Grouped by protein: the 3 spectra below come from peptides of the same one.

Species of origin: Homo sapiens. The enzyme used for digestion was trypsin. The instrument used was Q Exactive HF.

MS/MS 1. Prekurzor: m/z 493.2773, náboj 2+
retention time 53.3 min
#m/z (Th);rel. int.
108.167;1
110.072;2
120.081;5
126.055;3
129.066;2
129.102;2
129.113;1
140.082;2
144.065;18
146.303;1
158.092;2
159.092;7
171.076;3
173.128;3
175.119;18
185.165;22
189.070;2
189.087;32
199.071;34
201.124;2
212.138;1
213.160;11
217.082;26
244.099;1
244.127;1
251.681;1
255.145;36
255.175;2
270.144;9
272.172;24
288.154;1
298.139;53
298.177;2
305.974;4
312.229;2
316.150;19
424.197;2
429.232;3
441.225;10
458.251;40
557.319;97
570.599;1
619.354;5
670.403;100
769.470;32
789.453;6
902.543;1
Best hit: DTVIVWPR (0.99)
Peak assignments:
* 175.119 = y1
* 272.172 = y2
* 458.251 = y3
* 557.319 = y4
* 670.403 = y5
* 769.470 = y6
* 217.082 = b2
* 316.150 = b3
* 429.232 = b4
* 158.092 = y1-NH3
* 255.145 = y2-NH3
* 441.225 = y3-NH3
* 199.071 = b2-H2O
* 298.139 = b3-H2O
* 189.087 = a2
* 288.154 = a3
* 173.128 = internal TV-CO
* 185.165 = internal VI-CO
* 201.124 = internal TV
* 213.160 = internal VI
* 312.229 = internal VIV
* 129.113 = immonium R
* 159.092 = immonium W

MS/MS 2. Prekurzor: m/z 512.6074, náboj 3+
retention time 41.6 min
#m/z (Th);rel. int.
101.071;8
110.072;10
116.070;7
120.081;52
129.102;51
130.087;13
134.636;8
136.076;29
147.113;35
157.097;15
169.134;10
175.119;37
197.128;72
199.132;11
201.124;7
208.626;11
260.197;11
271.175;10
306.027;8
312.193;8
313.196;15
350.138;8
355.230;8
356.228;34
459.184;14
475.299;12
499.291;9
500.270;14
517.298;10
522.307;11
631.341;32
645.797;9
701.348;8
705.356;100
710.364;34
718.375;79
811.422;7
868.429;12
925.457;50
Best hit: KAGVFSDLSNQELK (0.99)
Peak assignments:
* 147.113 = y1
* 260.197 = y2
* 517.298 = y4
* 631.341 = y5
* 718.375 = y6
* 356.228 = b4
* 705.356 = b7
* 129.102 = y1-H2O
* 130.087 = y1-NH3
* 499.291 = y4-H2O
* 500.270 = y4-NH3
* 701.348 = y6-NH3
* 120.081 = b3-H2O²⁺
* 157.097 = internal GV
* 201.124 = internal LS
* 350.138 = internal FSD
* 459.184 = internal SNQE
* 101.071 = immonium Q

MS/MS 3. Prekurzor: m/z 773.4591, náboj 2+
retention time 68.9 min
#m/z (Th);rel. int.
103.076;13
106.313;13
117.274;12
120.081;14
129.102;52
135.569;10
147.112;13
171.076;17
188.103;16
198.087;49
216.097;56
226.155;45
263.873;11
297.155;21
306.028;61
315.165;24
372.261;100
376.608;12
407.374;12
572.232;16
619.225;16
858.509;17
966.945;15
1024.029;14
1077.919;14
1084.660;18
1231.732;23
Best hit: NTVFLIEMLLPKK (0.99)
Peak assignments:
* 147.112 = y1
* 372.261 = y3
* 858.509 = y7
* 1231.732 = y10
* 216.097 = b2
* 315.165 = b3
* 129.102 = y1-H2O
* 198.087 = b2-H2O
* 297.155 = b3-H2O
* 188.103 = a2
* 226.155 = internal PK
* 120.081 = immonium F

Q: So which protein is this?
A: Diamine oxidase [copper-containing] (AOC1, P19801).

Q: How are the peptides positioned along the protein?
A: KAGVFSDLSNQELK (29-42), NTVFLIEMLLPKK (67-79), DTVIVWPR (712-719).

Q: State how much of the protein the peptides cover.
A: The protein has 751 residues and they cover 35 of them (5%).